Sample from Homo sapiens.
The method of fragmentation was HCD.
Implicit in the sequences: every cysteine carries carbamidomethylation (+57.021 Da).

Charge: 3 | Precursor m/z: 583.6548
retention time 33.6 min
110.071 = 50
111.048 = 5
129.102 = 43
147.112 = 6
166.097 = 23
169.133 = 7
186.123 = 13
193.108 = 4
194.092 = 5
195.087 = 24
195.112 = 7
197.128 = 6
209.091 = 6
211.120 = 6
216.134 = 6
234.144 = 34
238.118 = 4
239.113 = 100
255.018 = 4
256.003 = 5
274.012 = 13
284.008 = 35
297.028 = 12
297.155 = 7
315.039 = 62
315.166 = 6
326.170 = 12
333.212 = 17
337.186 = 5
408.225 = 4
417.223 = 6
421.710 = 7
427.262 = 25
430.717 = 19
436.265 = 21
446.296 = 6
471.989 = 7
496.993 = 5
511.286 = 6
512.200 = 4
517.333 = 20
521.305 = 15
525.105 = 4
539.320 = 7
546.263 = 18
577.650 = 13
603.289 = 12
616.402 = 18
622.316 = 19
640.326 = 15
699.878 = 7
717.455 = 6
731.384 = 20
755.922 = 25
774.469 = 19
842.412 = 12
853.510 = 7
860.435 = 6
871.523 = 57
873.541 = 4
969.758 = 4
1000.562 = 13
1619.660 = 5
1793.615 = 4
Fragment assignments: 147.112 = y1, 234.144 = y2, 333.212 = y3, 446.296 = y4, 517.333 = y5, 616.402 = y6, 717.455 = y7, 774.469 = y8, 871.523 = y9, 436.265 = y9++, 1000.562 = y10, 755.922 = y15++, 239.113 = b2, 129.102 = y1-H2O, 216.134 = y2-H2O, 853.510 = y9-H2O, 427.262 = y9-H2O++, 417.223 = b4-H2O, 546.263 = b5-H2O, 603.289 = b6-H2O, 731.384 = b7-H2O, 430.717 = b8-H2O++, 211.120 = a2, 577.650 = parent-H2O+++, 169.133 = int. PV-CO, 186.123 = int. GK, 197.128 = int. PV, 297.155 = int. EGK-H2O, 315.166 = int. EGK, 326.170 = int. PVE, 511.286 = int. PVEGK, 539.320 = int. PGTVAL, 640.326 = int. PVEGKE, 110.071 = imm H
Hits:
#1 HTPVEGKEPGTVALVSK	99%
PTMs: none; Mass error: -2.4 ppm; Bond coverage: 11 of 16; Source protein: GrpE protein homolog 1, mitochondrial (GRPEL1, Q9HAV7); Residues: 180-196; Species: Homo sapiens; Residues the ladder does not order: H1-T2, P3-K7